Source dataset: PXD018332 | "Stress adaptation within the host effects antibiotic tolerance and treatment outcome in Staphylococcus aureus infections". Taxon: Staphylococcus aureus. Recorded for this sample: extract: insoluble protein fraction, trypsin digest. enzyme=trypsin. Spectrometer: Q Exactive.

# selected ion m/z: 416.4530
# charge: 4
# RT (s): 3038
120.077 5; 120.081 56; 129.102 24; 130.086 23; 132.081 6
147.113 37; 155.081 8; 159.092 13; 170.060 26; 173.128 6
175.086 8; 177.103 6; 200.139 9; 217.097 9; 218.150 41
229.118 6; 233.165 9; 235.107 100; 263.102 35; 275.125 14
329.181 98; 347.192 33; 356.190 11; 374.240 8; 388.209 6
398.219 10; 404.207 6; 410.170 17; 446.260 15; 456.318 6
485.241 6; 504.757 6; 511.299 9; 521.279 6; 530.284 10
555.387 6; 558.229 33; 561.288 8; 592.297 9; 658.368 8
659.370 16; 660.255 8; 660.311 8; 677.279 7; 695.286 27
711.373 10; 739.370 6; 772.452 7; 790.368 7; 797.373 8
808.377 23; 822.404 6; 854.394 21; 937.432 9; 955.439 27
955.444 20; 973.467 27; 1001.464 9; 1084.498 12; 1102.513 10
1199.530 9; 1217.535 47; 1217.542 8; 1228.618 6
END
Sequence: DFFLHHGFTDVEAK, probability 99%
Modified residues: none
Formula: C78H107N19O22
Theoretical neutral mass: 1661.7838 Da
Precursor mass error: -0.5 ppm
Explained intensity: 63%
Backbone bonds with an ion: 11 of 13
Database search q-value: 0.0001
Protein match: Uncharacterized N-acetyltransferase SAV1176 (SAV1176, Q931T2)
Order not shown by the fragments: D1-F2, L4-H5
Annotated peaks: 235.11 a2, 329.18 y3-H2O, 120.08 Imm-F, 1217.54 b10, 218.15 y2, 147.11 y1, 263.10 b2, 347.19 y3, 973.47 a8, 129.10 y1-H2O, 130.09 y1-NH3, 854.39 b7, 410.17 b3, 446.26 y4, 275.13 internal HH, 1084.50 b9-H2O, 398.22 internal FLH, 1102.51 b9, 1001.46 b8, 200.14 y2-H2O, 1199.53 b10-H2O, 797.37 b6, 561.29 y5, 660.31 b5, 229.12 internal VE, 388.21 internal LHH